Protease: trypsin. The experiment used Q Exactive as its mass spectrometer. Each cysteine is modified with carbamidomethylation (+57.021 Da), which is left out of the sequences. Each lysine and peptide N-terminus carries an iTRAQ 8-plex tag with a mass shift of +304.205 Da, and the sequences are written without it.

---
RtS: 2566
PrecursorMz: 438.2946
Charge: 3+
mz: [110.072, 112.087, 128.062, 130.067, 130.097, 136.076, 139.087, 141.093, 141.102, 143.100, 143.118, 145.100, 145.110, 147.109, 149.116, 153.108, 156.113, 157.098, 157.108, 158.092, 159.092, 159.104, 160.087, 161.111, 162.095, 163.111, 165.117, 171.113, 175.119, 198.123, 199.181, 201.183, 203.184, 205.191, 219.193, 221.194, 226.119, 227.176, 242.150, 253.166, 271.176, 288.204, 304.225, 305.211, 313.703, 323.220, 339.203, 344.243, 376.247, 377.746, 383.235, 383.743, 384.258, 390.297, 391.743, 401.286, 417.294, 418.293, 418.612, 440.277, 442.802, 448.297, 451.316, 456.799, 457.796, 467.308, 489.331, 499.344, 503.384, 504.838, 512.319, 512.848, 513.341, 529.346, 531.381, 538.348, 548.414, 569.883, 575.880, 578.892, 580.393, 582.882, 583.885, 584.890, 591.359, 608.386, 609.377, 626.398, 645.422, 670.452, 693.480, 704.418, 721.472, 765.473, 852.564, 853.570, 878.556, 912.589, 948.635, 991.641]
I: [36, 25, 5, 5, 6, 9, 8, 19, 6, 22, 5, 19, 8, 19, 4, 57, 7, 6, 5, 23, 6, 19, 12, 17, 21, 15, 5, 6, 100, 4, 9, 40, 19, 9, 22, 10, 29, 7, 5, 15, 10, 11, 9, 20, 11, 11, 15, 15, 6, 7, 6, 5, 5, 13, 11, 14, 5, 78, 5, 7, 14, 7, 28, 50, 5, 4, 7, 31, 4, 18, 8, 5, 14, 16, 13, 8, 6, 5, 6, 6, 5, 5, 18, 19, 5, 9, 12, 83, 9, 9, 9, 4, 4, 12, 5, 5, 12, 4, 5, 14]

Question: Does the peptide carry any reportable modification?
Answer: Negative.

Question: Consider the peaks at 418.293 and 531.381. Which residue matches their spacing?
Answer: The match is leucine or isoleucine (L/I): gap 113.088, residue mass 113.084.

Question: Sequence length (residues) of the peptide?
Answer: 8 residues.

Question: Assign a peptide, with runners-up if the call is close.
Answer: LLRPQILR [very high, 99%]

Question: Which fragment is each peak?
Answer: 175.119 [y(1)] | 288.204 [y(2)] | 401.286 [y(3)] | 529.346 [y(4)] | 626.398 [y(5)] | 313.703 [y(5)++] | 448.297 [y(7)++] | 418.293 [b(1)] | 531.381 [b(2)] | 344.243 [b(3)++] | 912.589 [b(5)] | 456.799 [b(5)++] | 513.341 [b(6)++] | 569.883 [b(7)++] | 157.108 [y(1)-H2O] | 158.092 [y(1)-NH3] | 271.176 [y(2)-NH3] | 384.258 [y(3)-NH3] | 512.319 [y(4)-NH3] | 609.377 [y(5)-NH3] | 765.473 [y(6)-NH3] | 383.235 [y(6)-NH3++] | 878.556 [y(7)-NH3] | 670.452 [b(3)-NH3] | 390.297 [a(1)] | 503.384 [a(2)] | 339.203 [int PQI] | 112.087 [imm. R-NH3] | 305.211 [cleaved tag]